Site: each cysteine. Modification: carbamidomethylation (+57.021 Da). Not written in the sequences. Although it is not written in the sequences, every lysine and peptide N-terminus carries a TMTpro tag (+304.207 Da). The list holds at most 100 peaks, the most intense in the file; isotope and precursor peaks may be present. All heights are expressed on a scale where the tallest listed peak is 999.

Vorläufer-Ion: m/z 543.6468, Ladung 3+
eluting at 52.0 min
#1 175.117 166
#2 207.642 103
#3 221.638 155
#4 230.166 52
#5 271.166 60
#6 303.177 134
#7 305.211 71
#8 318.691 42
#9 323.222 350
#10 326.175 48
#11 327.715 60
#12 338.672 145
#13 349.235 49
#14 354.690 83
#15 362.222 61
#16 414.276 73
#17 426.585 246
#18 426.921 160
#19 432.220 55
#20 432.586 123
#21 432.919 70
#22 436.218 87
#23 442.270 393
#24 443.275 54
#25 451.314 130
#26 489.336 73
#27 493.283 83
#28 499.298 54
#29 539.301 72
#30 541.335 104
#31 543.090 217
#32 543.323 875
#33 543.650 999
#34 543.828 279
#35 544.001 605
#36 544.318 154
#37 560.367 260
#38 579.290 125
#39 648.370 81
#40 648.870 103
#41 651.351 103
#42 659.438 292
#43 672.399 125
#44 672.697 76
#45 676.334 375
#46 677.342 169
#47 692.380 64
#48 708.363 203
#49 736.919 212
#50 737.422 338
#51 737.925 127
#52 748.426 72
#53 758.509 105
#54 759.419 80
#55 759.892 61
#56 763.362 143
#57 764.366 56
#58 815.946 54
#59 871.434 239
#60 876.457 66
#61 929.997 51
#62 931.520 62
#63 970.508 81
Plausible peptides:
- ALAVVYGPHEIR (99%)
Mods: only the fixed ones | Theoretical neutral mass: 1627.9371 Da | Matched intensity: 28% | Precursor neutral mass: 1627.919 Da | Order not shown by the fragments: A1-L2, P8-I11
Peak identities: 175.117 -> y1+; 305.211 -> cleaved tag; 326.175 -> y5++; 354.690 -> y6++; 436.218 -> y7++; 489.336 -> b2+; 543.650 -> parent+++; 560.367 -> b3+; 651.351 -> y5+; 659.438 -> b4+; 708.363 -> y6+; 758.509 -> b5+; 871.434 -> y7+; 970.508 -> y8+

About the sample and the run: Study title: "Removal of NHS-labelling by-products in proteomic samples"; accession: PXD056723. The study covers Homo sapiens and Bos taurus. The sample: strain: Expi293; material: cell line tryptic peptides; treatment: Tris quench. Peptides were produced with trypsin as the protease. The fragmentation method was HCD, and the measurements were made on Orbitrap Ascend.